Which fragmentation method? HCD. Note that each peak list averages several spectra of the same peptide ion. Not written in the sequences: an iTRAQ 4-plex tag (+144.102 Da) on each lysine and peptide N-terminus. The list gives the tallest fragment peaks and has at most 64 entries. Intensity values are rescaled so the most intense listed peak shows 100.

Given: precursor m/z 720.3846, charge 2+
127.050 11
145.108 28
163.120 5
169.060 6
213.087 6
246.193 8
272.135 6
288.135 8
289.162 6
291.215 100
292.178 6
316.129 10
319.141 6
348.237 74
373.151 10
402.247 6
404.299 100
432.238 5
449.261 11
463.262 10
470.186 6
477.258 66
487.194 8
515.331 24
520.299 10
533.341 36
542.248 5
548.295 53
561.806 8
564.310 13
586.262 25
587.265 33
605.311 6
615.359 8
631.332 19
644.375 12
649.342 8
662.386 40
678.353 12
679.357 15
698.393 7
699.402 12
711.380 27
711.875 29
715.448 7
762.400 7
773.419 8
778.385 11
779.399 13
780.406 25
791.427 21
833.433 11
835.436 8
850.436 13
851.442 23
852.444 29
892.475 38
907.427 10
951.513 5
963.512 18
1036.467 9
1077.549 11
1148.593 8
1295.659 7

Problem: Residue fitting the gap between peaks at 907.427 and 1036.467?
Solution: Gap of 129.040 observed, consistent with residue mass 129.043 for glutamate (E).

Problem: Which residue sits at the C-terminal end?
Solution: That is lysine (K).

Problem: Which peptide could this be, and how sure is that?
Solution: FANATEEELK (firm)

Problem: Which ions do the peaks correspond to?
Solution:
145.108  tag ion
291.215  y1
292.178  b1
404.299  y2
449.261  a3
477.258  b3
515.331  y3-H2O
520.299  a4
533.341  y3
548.295  b4
631.332  b5-H2O
644.375  y4-H2O
649.342  b5
662.386  y4
711.380  prec-H2O^2
711.875  prec-NH3^2
773.419  y5-H2O
778.385  b6
791.427  y5
892.475  y6
907.427  b7
963.512  y7
1036.467  b8
1077.549  y8
1148.593  y9

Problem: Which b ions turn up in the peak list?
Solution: b1, b3, b4, b5, b6, b7 and b8.

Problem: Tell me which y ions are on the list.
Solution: y1, y2, y3, y4, y5, y6, y7, y8 and y9.